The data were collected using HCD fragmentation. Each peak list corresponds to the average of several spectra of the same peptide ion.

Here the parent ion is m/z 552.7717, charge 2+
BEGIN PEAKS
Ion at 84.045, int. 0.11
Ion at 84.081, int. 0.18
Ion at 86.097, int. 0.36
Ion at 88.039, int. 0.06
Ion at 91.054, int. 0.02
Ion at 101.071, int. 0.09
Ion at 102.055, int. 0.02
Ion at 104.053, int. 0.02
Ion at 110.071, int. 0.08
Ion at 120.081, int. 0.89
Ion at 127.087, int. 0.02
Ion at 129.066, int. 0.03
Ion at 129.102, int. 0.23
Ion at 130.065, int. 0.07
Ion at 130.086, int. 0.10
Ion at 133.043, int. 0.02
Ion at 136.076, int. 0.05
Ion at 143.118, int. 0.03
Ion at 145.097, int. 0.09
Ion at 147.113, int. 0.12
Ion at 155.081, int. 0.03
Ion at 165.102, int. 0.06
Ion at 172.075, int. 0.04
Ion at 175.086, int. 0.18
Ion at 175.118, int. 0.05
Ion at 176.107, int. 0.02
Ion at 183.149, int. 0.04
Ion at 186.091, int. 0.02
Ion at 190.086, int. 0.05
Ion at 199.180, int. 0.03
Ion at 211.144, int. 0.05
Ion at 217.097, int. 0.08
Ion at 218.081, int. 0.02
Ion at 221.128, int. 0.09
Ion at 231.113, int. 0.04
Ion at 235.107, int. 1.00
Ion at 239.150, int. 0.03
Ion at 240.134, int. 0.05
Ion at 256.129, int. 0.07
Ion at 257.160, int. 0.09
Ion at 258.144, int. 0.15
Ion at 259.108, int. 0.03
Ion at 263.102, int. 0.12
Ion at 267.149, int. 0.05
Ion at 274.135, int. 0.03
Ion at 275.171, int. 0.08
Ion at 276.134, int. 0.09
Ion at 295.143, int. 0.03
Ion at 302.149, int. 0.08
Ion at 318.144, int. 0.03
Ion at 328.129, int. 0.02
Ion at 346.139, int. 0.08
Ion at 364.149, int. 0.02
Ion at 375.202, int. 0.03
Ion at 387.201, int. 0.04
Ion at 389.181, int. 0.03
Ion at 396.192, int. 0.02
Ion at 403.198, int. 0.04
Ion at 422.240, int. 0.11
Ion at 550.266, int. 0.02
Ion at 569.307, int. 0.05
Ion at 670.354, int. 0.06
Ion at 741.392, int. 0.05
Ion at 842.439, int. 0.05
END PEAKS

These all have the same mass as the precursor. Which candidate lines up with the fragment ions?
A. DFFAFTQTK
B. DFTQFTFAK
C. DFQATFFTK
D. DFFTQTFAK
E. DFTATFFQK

E, which is DFTATFFQK. Looking at matched b and y ions, we get 3 for A, 5 for B, 3 for C, 3 for D and 9 for E.

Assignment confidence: near certain, 99%
Peaks accounted for:
84.045	immonium Q-NH3
84.081	immonium K-NH3
88.039	a1
101.071	immonium Q
120.081	immonium F
129.102	y1-H2O
130.086	y1-NH3
147.113	y1
235.107	a2
256.129	int TAT-H2O
257.160	y2-H2O
258.144	y2-NH3
263.102	b2
267.149	int FF-CO
274.135	int TAT
275.171	y2
276.134	int FQ
295.143	int FF
346.139	b3-H2O
364.149	b3
396.192	int TFF
422.240	y3
569.307	y4
670.354	y5
741.392	y6
842.439	y7